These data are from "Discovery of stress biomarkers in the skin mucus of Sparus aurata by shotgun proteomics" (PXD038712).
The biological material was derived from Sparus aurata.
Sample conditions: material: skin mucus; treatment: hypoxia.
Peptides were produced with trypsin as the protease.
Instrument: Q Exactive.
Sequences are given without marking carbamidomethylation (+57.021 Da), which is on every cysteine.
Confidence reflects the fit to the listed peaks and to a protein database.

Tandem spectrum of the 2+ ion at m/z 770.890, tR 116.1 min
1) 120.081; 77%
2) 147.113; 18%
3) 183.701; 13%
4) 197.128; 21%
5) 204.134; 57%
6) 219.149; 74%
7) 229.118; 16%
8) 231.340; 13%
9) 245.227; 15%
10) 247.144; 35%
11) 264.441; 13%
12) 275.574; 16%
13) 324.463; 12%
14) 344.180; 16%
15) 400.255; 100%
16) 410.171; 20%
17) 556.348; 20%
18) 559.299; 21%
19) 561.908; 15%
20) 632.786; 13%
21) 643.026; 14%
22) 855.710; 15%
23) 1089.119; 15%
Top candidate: VFFDITM[Oxidation]DGVPVGK
Reliability: fairly confident
Modified residues: oxidation on M7 | Theoretical neutral mass: 1539.7643 Da | Share of listed intensity explained: 70% | Bond coverage: 5 of 13 | Source protein: Peptidyl-prolyl cis-trans isomerase (LOC115592637, A0A671YJV0) | Protein's organism: Sparus aurata
Marked peaks: 400.255 = y4, 120.081 = imm F, 219.149 = a2, 204.134 = y2, 247.144 = b2, 197.128 = VP internal, 556.348 = y6, 410.171 = FFD internal, 147.113 = y1, 229.118 = DI internal